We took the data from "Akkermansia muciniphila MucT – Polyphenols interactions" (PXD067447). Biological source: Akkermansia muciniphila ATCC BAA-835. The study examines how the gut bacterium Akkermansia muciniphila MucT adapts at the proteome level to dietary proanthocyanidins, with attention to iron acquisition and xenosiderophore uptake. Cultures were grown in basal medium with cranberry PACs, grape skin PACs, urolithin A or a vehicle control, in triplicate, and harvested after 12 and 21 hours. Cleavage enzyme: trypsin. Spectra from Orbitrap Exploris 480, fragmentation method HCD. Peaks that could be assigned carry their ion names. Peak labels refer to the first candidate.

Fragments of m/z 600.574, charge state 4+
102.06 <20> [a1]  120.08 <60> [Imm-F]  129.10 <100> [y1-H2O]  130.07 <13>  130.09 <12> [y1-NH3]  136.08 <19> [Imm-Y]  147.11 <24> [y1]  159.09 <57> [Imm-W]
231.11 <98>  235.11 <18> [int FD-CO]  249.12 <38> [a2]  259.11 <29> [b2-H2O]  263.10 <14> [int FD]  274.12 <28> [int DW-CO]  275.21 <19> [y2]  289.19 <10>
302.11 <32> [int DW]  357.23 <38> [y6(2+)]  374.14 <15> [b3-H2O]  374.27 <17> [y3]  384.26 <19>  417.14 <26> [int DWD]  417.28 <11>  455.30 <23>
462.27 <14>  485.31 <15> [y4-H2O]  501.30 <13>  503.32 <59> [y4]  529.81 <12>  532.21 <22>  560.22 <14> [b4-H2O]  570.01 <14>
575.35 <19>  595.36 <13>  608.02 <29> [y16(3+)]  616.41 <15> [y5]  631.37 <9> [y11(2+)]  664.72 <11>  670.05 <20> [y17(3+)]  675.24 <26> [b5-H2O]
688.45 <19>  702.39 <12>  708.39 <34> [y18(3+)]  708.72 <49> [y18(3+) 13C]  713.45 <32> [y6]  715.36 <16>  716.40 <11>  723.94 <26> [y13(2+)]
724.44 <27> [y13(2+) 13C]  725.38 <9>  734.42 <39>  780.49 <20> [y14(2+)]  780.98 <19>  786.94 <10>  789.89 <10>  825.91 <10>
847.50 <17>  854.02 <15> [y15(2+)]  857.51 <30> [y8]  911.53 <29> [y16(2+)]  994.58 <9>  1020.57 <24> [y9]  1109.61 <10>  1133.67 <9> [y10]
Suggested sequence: EFDWDFIGKKIYGSPIEVKK
Estimated confidence: high, 99%
Mods: none
Molecular formula: C115H171N25O31
Cleavages seen: 16 of 19
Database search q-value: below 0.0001
Source protein: ROK family protein (Amuc_0590, B2UPF0)
Measured neutral mass: 2398.267 Da
Order taken from the database: E1-F2, G8-K9, G13-S14